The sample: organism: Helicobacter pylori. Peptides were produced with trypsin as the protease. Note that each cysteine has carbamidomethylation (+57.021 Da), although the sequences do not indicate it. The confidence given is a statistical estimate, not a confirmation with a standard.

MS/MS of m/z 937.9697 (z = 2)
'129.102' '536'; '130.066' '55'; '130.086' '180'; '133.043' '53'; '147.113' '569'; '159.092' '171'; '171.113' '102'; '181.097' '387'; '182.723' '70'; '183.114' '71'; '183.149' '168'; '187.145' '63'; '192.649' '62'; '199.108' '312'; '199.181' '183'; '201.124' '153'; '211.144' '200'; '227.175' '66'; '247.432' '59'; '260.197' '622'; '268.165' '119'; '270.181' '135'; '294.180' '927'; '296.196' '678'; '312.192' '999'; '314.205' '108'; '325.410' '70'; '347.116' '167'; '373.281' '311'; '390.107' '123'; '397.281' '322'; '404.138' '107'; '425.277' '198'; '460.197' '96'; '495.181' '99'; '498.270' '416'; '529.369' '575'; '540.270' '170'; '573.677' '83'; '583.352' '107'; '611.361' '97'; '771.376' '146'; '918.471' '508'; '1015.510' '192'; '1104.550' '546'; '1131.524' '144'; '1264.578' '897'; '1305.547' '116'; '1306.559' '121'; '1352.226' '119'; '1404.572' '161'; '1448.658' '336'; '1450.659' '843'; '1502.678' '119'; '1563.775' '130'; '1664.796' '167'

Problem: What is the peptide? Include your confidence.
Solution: IPTLWCWGCGDGVILK, very strong

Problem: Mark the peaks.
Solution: y1-H2O at 129.102 | y1-NH3 at 130.086 | immonium C(cam) at 133.043 | y1 at 147.113 | immonium W at 159.092 | internal-PT-CO at 171.113 | internal-PT-H2O at 181.097 | a2 at 183.149 | internal-PT at 199.108 | internal-IL-CO at 199.181 | b2 at 211.144 | internal-IL at 227.175 | y2 at 260.197 | internal-GVI at 270.181 | b3-H2O at 294.180 | b3 at 312.192 | internal-WC at 347.116 | y3 at 373.281 | internal-GCGD at 390.107 | a4 at 397.281 | internal-CWG at 404.138 | b4 at 425.277 | internal-LWC at 460.197 | internal-PTLW at 498.270 | y5 at 529.369 | a5 at 583.352 | b5 at 611.361 | y9 at 918.471 | y10 at 1104.550 | y11 at 1264.578 | y12 at 1450.659 | y14 at 1664.796